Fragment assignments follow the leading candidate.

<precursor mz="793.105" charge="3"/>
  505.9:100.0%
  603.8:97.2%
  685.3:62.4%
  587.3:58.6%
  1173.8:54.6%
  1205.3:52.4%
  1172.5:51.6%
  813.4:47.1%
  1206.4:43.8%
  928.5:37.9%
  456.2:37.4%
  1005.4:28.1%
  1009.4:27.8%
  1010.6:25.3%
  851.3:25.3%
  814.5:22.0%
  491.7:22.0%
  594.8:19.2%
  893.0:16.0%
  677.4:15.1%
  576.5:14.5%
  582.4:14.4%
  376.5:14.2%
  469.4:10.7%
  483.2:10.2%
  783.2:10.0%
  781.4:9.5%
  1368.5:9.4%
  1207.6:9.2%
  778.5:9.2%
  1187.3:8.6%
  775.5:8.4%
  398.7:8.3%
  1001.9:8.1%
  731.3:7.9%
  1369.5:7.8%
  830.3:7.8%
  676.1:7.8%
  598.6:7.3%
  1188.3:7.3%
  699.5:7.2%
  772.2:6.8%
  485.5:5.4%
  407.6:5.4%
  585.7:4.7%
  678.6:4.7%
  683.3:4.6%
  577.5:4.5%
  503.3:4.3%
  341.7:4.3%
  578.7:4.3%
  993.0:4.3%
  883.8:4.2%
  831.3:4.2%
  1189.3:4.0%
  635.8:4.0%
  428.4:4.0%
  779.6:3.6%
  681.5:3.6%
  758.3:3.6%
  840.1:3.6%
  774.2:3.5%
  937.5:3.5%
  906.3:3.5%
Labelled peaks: y3 at 576.5 | y4 at 677.4 | y5 at 778.5 | y6 at 906.3 | y9 at 1205.3 | y10 at 1368.5 | y10^2+ at 685.3 | y12^2+ at 783.2 | y13^2+ at 840.1 | b5 at 699.5 | b6 at 813.4 | b9 at 1172.5 | b9^2+ at 587.3 | b14^2+ at 851.3 | b17^2+ at 1001.9 | b5-H2O at 681.5 | y9-NH3^2+ or y9-H2O^2+ at 594.8 | y3 M+1 at 577.5 | y4 M+1 at 678.6 | y5 M+1 at 779.6 | b6 M+1 at 814.5 | y9 M+1 at 1206.4 | y10 M+1 at 1369.5
ID: [+229.1629]-IAALTNPVYPSDQTTAEK[+229.1629] 0.99
Chemical formula: C100[13C]8H175N23[15N]2O34
Matched intensity: 43%
Bond coverage: 9 of 17
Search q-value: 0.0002
Taxon: Homo sapiens

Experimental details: Taxonomy: Homo sapiens. The sample: run type: fraction series; material: hiPSC-derived pancreatic endocrine cells and adult pancreatic islets (mixed in TMT pool); extract: basic pH reversed-phase peptide fraction. Cleavage enzyme: trypsin. Fragmentation: CID; instrument: Orbitrap Fusion. Fragments were measured at unit resolution, so match them within 0.5 m/z.